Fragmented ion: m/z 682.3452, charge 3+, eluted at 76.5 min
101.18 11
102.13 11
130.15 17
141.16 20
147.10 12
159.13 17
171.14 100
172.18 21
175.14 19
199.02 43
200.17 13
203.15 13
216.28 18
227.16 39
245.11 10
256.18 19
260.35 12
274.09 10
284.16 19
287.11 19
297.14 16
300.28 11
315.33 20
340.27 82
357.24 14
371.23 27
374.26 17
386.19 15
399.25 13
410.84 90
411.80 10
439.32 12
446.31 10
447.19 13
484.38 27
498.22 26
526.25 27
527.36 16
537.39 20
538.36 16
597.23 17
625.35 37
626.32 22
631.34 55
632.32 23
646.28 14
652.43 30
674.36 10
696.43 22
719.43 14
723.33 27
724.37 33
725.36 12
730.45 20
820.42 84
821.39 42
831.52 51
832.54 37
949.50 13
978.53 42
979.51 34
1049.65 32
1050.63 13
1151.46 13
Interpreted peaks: 147.10: y1 +K; 374.26: y3 +NL; 537.39: y4 +Y; 723.33: y6 +AD; 820.42: y7 +P; 410.84: y7^2+; 949.50: y8 +E; 1151.46: y10 +SD; 199.02: b2 +VV; 724.37: b6; 171.14: a2; 652.43: y5 or y12-H2O^2+; 159.13: imm(W); 725.36: b6 iso1; 821.39: y7 iso1
ID: VVPELWVASDEPADYNLK - 99%
Monoisotopic mass: 2044.0153 Da; Bond coverage: 9 of 17; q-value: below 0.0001; From protein: Virion structural protein (SPN3US_0141, G5DEN4); Organism: Salmonella phage; Neutral mass: 2044.014 Da

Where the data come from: Organism of origin: Salmonella phage SPN3US. Sample conditions: material: cells; medium: M9CA medium with glucose. Proteolytic enzyme: trypsin. Acquisition was done on Orbitrap Fusion Lumos. Low-resolution MS/MS; allow 0.5 m/z on fragment masses.